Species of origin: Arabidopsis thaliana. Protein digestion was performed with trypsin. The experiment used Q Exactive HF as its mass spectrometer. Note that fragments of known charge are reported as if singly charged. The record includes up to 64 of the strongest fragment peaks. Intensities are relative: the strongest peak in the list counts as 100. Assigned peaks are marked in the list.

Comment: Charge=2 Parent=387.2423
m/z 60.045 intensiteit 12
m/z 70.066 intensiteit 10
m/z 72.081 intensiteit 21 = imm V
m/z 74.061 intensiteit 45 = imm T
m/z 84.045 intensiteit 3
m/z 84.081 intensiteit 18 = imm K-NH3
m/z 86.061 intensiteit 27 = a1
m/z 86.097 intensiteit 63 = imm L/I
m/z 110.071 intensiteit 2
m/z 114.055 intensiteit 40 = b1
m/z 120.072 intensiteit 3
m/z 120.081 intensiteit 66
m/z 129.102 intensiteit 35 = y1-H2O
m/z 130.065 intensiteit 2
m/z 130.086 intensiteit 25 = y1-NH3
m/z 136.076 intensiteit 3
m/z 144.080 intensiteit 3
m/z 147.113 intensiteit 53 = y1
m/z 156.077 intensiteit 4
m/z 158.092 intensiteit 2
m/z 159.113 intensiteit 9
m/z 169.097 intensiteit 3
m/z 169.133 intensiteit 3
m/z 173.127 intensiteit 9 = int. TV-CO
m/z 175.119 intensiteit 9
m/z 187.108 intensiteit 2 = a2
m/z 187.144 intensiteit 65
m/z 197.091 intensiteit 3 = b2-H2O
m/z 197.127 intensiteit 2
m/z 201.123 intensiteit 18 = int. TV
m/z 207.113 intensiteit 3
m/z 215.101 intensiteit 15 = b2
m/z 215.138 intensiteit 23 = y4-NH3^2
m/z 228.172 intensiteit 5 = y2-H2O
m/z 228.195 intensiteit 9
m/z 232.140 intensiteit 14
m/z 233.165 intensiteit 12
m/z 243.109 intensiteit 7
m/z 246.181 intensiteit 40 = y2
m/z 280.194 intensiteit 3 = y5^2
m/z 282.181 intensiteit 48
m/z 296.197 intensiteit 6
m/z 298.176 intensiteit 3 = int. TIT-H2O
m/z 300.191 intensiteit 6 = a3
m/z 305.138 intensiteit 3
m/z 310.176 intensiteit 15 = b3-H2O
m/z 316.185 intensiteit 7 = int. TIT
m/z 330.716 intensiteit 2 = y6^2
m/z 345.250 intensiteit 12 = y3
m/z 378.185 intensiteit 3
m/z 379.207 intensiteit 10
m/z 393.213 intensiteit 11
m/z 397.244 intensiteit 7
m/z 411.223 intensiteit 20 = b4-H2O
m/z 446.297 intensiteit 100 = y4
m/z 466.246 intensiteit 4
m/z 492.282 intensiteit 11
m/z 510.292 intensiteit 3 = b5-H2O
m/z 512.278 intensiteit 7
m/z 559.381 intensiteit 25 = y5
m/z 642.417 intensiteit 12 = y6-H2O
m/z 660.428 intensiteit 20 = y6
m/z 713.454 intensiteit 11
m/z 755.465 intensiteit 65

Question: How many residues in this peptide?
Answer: 7 amino acid residues.

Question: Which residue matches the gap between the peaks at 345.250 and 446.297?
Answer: gap=101.047; residue=threonine (T); residue mass=101.048

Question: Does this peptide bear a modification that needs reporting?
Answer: Yes, modified as follows: acetylation on the N-terminus.

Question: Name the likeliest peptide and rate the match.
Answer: (+42.01)-ATITVVK
Posterior probability: 99%

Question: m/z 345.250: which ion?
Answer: The peak at m/z 345.250 is y3: the last 3 residues (VVK), charge 1+.

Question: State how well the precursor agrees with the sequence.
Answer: Theory gives m/z 387.2420; the error is then +0.8 ppm.

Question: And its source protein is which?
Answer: Bifunctional enolase 2/transcriptional activator (ENO2, P25696), residues 2 to 8; it is shared, with other genes numbering 4.